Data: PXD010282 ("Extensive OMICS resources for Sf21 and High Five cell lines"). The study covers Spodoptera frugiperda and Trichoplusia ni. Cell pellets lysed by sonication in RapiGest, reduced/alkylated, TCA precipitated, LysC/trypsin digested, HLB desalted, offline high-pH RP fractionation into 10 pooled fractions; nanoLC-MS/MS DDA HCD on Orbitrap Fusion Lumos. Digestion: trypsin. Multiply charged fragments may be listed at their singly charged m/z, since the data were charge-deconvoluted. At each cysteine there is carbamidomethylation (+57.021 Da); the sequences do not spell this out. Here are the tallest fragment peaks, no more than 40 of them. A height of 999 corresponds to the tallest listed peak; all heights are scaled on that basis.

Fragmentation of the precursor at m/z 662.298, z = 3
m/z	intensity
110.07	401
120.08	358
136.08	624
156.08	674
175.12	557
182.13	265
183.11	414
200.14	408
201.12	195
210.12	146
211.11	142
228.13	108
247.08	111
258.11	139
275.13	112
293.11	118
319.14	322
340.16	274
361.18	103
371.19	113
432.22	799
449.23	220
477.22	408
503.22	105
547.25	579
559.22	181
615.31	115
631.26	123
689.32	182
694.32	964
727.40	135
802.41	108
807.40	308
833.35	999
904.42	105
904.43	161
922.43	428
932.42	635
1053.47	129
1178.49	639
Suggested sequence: TTHHPSGDVMDIFDAADR, probability 0.99
Modifications: none | Molecular formula: C83H125N25O30S | Theoretical neutral mass: 1983.8745 Da | Share of listed intensity explained: 63% | Cleavages seen: 10 of 17 | Measured neutral mass: 1983.872 Da
Interpreted peaks:
175.12: y1
361.18: y3
432.22: y4
547.25: y5
694.32: y6
807.40: y7
922.43: y8
1053.47: y9
477.22: b4
833.35: b8
932.42: b9
1178.49: b11
904.42: y8-H2O
449.23: a4
904.43: a9
247.08: internal MD
258.11: internal DAA
275.13: internal HH
110.07: imm. H
120.08: imm. F